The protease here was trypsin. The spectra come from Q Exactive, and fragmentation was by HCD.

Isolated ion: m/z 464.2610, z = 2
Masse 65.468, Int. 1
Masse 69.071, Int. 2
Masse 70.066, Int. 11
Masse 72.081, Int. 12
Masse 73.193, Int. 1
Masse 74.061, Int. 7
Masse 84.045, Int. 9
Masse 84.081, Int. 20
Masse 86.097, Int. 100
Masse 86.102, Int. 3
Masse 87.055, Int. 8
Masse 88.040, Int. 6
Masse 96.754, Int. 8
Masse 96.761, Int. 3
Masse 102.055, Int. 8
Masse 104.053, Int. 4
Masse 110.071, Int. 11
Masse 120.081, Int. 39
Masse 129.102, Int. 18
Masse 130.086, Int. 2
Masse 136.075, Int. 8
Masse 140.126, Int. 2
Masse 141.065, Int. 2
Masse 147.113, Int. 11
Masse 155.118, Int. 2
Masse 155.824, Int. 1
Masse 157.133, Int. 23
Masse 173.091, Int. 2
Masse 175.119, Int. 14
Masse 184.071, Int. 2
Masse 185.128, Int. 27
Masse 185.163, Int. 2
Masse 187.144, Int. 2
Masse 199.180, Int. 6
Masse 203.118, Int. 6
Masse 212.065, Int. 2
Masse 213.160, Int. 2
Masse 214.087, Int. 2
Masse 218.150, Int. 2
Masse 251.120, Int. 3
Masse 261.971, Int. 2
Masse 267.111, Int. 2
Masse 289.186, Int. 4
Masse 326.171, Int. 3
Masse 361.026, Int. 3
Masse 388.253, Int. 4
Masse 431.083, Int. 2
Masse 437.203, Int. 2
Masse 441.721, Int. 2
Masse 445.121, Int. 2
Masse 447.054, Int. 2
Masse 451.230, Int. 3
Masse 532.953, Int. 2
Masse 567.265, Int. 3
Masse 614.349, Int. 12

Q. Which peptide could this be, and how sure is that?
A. IAEPEVAAK
Probability correct: 0.99

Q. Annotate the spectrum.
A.
70.066  imm. P
72.081  imm. V
84.045  imm. E-H2O
84.081  imm. K-NH3
86.097  imm. L/I
102.055  imm. E
129.102  y1-H2O
130.086  y1-NH3
147.113  y1
157.133  a2
185.128  b2
218.150  y2
289.186  y3
326.171  int. PEV
388.253  y4
614.349  y6

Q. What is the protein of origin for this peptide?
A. Zinc finger ZPR1-type domain-containing protein (TRIADDRAFT_63291, B3RTP6, Trichoplax adhaerens), residues 148 to 156.